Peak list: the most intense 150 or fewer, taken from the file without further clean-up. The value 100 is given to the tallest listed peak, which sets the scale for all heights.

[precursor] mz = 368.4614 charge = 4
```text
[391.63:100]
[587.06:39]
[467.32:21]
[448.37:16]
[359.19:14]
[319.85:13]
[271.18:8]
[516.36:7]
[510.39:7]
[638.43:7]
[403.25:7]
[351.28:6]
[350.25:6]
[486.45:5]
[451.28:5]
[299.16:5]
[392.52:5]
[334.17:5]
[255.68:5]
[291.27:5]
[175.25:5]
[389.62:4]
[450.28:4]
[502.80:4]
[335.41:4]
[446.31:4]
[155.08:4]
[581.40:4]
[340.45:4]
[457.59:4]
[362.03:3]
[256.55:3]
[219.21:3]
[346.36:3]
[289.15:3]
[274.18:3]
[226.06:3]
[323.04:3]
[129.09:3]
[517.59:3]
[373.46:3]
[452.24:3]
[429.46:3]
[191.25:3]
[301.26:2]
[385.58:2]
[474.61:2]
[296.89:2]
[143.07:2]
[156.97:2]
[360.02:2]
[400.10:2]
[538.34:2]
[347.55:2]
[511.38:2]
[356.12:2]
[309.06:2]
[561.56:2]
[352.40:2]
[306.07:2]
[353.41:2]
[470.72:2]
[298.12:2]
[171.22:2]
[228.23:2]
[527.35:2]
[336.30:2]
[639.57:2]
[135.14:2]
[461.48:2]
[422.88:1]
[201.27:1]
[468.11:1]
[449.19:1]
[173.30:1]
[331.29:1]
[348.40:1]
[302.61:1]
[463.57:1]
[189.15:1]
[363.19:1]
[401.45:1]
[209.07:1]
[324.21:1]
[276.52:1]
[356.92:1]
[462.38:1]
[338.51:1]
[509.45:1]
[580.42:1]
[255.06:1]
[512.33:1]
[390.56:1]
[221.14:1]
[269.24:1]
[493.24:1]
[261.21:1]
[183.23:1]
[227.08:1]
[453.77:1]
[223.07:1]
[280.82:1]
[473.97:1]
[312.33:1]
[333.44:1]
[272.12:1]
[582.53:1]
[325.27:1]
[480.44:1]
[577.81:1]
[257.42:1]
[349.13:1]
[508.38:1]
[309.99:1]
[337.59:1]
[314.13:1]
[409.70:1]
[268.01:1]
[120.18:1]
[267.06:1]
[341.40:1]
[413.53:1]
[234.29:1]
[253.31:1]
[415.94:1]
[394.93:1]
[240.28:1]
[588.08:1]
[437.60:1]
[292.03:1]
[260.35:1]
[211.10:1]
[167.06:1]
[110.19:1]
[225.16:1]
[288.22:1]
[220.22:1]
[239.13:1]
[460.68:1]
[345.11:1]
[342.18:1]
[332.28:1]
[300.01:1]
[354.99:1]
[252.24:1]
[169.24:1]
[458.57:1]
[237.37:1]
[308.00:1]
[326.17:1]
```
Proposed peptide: AGGIPAILHEVHTR (near certain)
Molecular formula: C65H107N21O18
Calculated monoisotopic mass: 1469.8103 Da
Error: +4.2 ppm
Matched intensity: 42%
Bonds covered: 5 of 13
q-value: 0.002
Species: Acidithiobacillus caldus
Peak annotations:
| m/z | ion |
|---|---|
| 129.09 | b2 |
| 175.25 | y1 |
| 299.16 | b4 |
| 359.19 | y9^3 |
| 391.63 | y10^3 |
| 448.37 | y12^3 |
| 467.32 | b6 |
| 587.06 | y10^2 |

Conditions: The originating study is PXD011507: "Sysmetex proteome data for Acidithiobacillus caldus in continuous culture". The sample was obtained from Acidithiobacillus caldus. Conditions of this sample: strain: DSM 8584; genome: GCF_000175575.2; setting: axenic continuous culture, 38 °C; medium: Mackintosh basal salt medium with 5 mM potassium tetrathionate, pH 2.0. Peptides were produced with trypsin as the protease. Fragmentation: CID; instrument: LTQ Orbitrap Elite. Expect fragment mass errors of up to 0.5 m/z.